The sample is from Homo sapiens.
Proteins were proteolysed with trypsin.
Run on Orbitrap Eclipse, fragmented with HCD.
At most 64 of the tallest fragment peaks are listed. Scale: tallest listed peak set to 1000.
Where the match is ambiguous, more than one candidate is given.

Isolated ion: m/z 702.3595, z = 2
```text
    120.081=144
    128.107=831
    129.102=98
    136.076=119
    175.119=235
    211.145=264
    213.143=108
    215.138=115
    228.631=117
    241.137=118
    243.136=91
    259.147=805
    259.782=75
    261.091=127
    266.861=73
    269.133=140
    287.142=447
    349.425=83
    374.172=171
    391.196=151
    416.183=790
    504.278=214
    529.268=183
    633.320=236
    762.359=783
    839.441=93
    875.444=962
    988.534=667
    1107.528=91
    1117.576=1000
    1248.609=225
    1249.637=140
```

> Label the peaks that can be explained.
- 175.119: y1
- 391.196: y3
- 504.278: y4
- 633.320: y5
- 762.359: y6
- 875.444: y7
- 988.534: y8
- 1117.576: y9
- 1248.609: y10
- 287.142: b2
- 416.183: b3
- 529.268: b4
- 374.172: y3-17
- 269.133: b2-18
- 128.107: a1
- 259.147: a2
- 215.138: internal EL-28
- 243.136: internal EL
- 261.091: internal ME

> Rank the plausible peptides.
[Acetyl]-LMELLEEISER
Match probability: 0.85
Alternative assignments: another sequence or form [0.15]

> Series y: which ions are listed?
y1, y3, y4, y5, y6, y7, y8, y9 and y10.

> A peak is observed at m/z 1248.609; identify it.
That's y10 at m/z 1248.609, in other words the last 10 residues (MELLEEISER), charge 1+.